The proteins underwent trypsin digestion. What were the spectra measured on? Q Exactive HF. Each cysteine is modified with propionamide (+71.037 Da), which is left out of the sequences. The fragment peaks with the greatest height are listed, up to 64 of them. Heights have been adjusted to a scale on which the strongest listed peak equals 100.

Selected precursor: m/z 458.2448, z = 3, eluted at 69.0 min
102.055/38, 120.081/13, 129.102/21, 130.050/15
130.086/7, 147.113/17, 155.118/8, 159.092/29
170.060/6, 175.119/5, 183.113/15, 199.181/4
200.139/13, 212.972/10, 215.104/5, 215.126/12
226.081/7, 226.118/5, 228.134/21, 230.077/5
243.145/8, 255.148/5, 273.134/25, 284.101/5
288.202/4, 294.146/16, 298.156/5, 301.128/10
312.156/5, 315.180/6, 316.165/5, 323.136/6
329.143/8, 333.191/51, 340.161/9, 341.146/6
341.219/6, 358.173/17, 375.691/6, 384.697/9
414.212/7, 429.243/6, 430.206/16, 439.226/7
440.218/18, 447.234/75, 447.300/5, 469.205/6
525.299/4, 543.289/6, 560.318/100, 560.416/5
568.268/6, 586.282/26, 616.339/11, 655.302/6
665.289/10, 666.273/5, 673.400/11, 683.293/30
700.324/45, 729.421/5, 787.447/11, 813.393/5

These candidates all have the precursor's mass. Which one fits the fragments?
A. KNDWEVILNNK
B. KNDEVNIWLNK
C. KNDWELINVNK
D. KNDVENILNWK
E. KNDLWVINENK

Best fit: D
Matched b and y ions by option: 3 for A, 8 for B, 3 for C, 10 for D and 3 for E.

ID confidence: 99%
Identified fragments:
102.055: imm E
129.102: y_1-H2O
130.086: y_1-NH3
147.113: y_1
159.092: imm W
200.139: internal NI-CO
215.104: internal DV
226.118: b_2-NH3
228.134: internal NI
230.077: internal ND
243.145: b_2
273.134: internal NW-CO
301.128: internal NW
315.180: y_2-H2O
316.165: y_2-NH3
329.143: internal NDV
333.191: y_2
340.161: b_3-H2O
341.146: b_3-NH3
341.219: internal NIL
358.173: b_3
414.212: internal LNW
430.206: y_3-NH3
439.226: b_4-H2O
447.234: y_3
543.289: y_4-NH3
560.318: y_4
568.268: b_5-H2O
586.282: b_5
673.400: y_5
683.293: b_6-NH3
700.324: b_6
787.447: y_6